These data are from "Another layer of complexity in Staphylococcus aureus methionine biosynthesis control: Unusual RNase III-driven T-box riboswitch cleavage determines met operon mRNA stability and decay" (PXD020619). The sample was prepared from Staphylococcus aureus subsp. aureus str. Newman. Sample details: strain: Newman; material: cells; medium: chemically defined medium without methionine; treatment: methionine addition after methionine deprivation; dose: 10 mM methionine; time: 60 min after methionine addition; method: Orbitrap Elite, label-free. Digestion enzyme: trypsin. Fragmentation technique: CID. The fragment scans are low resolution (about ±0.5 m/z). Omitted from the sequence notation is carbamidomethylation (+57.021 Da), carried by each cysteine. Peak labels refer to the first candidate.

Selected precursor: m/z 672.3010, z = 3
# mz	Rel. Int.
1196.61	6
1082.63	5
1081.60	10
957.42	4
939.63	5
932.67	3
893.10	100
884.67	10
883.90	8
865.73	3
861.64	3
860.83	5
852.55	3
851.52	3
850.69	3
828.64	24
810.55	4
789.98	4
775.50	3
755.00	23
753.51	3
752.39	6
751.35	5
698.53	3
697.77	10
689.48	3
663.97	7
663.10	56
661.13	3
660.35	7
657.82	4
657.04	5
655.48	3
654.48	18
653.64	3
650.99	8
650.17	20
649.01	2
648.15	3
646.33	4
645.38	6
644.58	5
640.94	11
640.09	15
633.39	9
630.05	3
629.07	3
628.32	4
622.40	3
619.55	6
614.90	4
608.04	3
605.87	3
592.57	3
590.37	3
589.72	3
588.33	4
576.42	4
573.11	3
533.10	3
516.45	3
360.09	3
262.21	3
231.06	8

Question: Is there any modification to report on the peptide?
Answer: Yes; oxidation on M8.

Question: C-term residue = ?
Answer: Lysine, K.

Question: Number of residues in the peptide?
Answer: Residues: 17.

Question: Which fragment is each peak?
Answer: y(15)^2 893.10, y(14)^2 828.64, y(13)^2 755.00, y(12)^2 697.77, y(11)^2 633.39, y(15)-H2O^2 883.90, b(2) 231.06, y(16)^2 957.42, y(5) 576.42, b(3) 360.09, y(2) 262.21, y(9)^2 516.45

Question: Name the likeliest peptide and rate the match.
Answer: TEEFNESM(ox)INDIKEGDK (very high, 99%)

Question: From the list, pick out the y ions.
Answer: y2, y5, y9, y11, y12, y13, y14, y15 and y16.